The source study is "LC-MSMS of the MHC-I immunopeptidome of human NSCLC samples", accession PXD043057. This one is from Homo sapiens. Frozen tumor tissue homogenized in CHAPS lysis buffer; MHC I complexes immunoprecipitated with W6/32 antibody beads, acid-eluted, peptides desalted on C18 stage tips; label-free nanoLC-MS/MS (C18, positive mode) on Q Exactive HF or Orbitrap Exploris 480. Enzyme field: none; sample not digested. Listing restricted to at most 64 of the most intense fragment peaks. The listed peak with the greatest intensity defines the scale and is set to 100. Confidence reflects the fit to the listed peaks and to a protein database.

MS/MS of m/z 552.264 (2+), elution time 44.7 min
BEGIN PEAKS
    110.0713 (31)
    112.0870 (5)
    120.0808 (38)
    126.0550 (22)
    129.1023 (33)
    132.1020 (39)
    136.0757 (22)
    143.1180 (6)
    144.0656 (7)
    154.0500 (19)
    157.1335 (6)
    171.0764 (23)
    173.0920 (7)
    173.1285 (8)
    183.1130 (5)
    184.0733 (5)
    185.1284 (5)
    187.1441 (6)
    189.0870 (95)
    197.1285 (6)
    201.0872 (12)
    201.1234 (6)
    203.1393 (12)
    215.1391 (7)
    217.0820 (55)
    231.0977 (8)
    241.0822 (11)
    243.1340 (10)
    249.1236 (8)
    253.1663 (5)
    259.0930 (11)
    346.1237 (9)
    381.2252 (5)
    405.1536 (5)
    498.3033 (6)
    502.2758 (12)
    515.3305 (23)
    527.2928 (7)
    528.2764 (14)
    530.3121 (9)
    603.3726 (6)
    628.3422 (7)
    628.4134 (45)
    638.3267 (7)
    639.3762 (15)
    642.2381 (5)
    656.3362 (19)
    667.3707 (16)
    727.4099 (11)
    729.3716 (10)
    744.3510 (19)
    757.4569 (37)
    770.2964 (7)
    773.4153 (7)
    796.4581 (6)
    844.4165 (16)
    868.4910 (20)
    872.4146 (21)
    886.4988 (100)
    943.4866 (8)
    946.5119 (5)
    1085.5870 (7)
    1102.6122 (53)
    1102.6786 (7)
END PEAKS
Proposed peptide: AEDENTQIAL
Conf.: 90%
Modified residues: none
Chemical formula: C45H74N12O20
Share of listed intensity explained: 8%
Backbone bonds with an ion: 3 of 9
From protein: Cytosolic Fe-S cluster assembly factor NUBP1 (NUBP1, P53384)
Protein positions: 80-89
Measured neutral mass: 1102.513 Da
Ion assignments:
BEGIN PEAKS
    110.0713 (31) (?)
    112.0870 (5) (?)
    120.0808 (38) (?)
    126.0550 (22) (?)
    129.1023 (33) (?)
    132.1020 (39) (y1)
    136.0757 (22) (?)
    143.1180 (6) (?)
    144.0656 (7) (?)
    154.0500 (19) (?)
    157.1335 (6) (?)
    171.0764 (23) (?)
    173.0920 (7) (a2)
    173.1285 (8) (?)
    183.1130 (5) (?)
    184.0733 (5) (?)
    185.1284 (5) (y2-18)
    187.1441 (6) (?)
    189.0870 (95) (?)
    197.1285 (6) (?)
    201.0872 (12) (b2)
    201.1234 (6) (?)
    203.1393 (12) (y2)
    215.1391 (7) (?)
    217.0820 (55) (?)
    231.0977 (8) (?)
    241.0822 (11) (?)
    243.1340 (10) (?)
    249.1236 (8) (?)
    253.1663 (5) (?)
    259.0930 (11) (?)
    346.1237 (9) (?)
    381.2252 (5) (?)
    405.1536 (5) (?)
    498.3033 (6) (?)
    502.2758 (12) (?)
    515.3305 (23) (?)
    527.2928 (7) (?)
    528.2764 (14) (?)
    530.3121 (9) (?)
    603.3726 (6) (?)
    628.3422 (7) (?)
    628.4134 (45) (?)
    638.3267 (7) (?)
    639.3762 (15) (?)
    642.2381 (5) (b6-18)
    656.3362 (19) (?)
    667.3707 (16) (?)
    727.4099 (11) (?)
    729.3716 (10) (?)
    744.3510 (19) (?)
    757.4569 (37) (?)
    770.2964 (7) (b7-18)
    773.4153 (7) (?)
    796.4581 (6) (?)
    844.4165 (16) (?)
    868.4910 (20) (?)
    872.4146 (21) (?)
    886.4988 (100) (?)
    943.4866 (8) (?)
    946.5119 (5) (?)
    1085.5870 (7) (?)
    1102.6122 (53) (?)
    1102.6786 (7) (?)
END PEAKS